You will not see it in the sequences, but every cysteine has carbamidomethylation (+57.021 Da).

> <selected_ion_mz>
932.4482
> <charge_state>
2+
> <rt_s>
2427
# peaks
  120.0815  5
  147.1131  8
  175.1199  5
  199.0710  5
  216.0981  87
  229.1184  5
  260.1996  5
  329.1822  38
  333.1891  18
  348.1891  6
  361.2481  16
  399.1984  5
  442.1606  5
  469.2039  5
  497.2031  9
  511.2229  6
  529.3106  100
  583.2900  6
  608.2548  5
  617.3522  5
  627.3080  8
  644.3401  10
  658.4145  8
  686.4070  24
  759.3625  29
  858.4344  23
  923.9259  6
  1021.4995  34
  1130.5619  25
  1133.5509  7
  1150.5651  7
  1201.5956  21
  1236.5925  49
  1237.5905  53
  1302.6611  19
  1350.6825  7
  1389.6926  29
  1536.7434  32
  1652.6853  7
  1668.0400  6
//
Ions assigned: 529.3106 is y5, 1237.5905 is y11 iso1, 1236.5925 is y11, 329.1822 is LSQ internal, 1021.4995 is y9, 759.3625 is y7, 858.4344 is y8, 333.1891 is y3, 644.3401 is y6, 497.2031 is b5-NH3, 627.3080 is b6, 399.1984 is GNNL internal, 229.1184 is b2, 175.1199 is y1
Candidate peptides:
1) VEGNNLSQYVDDPVTGR via the M+1 peak (prob. 0.90)
Bonds covered: 9 of 16
Protein: Tumor protein p73 (TP73, O15350)
Residues: 217-233
Protein's organism: Homo sapiens

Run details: Sample species: Homo sapiens. The enzyme used for digestion was trypsin. The data were collected using HCD fragmentation.